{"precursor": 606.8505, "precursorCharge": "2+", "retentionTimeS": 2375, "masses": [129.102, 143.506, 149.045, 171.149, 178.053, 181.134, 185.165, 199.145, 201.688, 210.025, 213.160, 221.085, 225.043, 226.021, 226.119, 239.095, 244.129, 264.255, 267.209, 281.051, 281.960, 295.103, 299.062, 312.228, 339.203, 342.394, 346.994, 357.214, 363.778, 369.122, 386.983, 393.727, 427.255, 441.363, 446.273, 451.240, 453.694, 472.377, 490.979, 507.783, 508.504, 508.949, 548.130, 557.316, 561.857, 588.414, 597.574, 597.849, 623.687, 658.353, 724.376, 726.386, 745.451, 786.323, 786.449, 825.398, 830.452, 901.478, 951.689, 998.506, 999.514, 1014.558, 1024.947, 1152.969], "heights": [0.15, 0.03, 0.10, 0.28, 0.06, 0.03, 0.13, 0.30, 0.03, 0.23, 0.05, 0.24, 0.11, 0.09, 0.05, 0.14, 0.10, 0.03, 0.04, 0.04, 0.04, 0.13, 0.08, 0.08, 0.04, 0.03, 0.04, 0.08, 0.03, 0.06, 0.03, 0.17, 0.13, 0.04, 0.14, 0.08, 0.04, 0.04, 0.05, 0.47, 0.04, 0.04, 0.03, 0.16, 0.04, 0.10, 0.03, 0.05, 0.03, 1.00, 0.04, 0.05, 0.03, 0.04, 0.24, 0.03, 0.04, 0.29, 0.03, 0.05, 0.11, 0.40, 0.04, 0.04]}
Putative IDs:
* VVLDKPDITGR (almost certain, 99%)
Mods: none
Calculated mass: 1211.6874 Da
Precursor error: -0.8 ppm
Bonds covered: 6 of 10
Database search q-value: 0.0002
Protein: ATP-dependent zinc metalloprotease FtsH (ftsH, A0A916KLW3)
Position in protein: 324-334
Observed mass: 1211.686 Da
Order not fixed by the main ion series: P6-D7, I8-R11
Identified fragments: 171.15: a2 | 181.13: b2-H2O | 185.17: int VL-CO | 199.15: b2 | 213.16: int VL | 244.13: int DK | 312.23: b3 | 357.21: int LDK | 393.73: y7^2+ | 427.26: b4 | 446.27: y4 | 451.24: y8^2+ | 507.78: y9^2+ | 557.32: y10^2+ | 597.85: parent-H2O^2+ | 658.35: y6 | 786.45: y7 | 901.48: y8 | 1014.56: y9

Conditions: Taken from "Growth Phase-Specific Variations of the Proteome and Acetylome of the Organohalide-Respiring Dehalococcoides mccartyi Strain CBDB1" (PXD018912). Taxonomy: Dehalococcoides mccartyi CBDB1. Sample conditions: strain: CBDB1; material: cells; medium: carbonate-buffered synthetic medium with acetate, hydrogen and 1,2,3-trichlorobenzene. Digestion was done with trypsin.